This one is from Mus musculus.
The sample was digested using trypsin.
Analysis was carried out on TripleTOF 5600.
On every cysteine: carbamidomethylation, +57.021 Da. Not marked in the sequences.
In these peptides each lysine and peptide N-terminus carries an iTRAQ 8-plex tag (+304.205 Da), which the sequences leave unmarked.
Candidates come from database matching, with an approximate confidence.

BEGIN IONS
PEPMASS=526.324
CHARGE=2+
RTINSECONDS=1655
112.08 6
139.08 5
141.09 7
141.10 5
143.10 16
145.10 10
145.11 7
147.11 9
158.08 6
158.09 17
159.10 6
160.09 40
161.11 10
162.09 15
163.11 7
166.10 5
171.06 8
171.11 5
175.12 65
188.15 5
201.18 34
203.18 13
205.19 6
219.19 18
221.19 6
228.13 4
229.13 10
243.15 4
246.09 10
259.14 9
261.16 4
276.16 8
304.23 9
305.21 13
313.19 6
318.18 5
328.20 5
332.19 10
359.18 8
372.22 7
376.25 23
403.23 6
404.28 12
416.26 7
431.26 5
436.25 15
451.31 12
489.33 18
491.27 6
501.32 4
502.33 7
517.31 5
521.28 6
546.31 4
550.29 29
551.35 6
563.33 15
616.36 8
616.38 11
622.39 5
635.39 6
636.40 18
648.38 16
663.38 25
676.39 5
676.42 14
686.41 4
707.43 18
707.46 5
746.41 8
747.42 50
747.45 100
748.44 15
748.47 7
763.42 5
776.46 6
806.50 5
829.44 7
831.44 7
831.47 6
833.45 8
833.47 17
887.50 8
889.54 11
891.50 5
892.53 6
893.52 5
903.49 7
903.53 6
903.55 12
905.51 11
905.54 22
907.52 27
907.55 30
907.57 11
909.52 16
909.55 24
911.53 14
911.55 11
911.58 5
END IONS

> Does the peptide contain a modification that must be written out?
No modification to report.

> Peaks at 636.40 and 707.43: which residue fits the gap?
Here the gap is 71.03, a match for alanine (A) with its residue mass of 71.04.

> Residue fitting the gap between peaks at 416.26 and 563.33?
Taking the difference yields 147.07, in agreement with phenylalanine (F), residue mass 147.07.

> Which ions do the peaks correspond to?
{"y1": 175.12, "b1": 376.25, "b2": 489.33, "b3": 636.40, "b4": 707.43, "y1-NH3": 158.09, "y5": 563.33, "y6": 676.42, "tag ion": 305.21, "y2-NH3": 229.13, "y4": 416.26, "b5": 806.50, "y3-NH3": 328.20}

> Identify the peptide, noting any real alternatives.
1) ALFAVAR: 0.90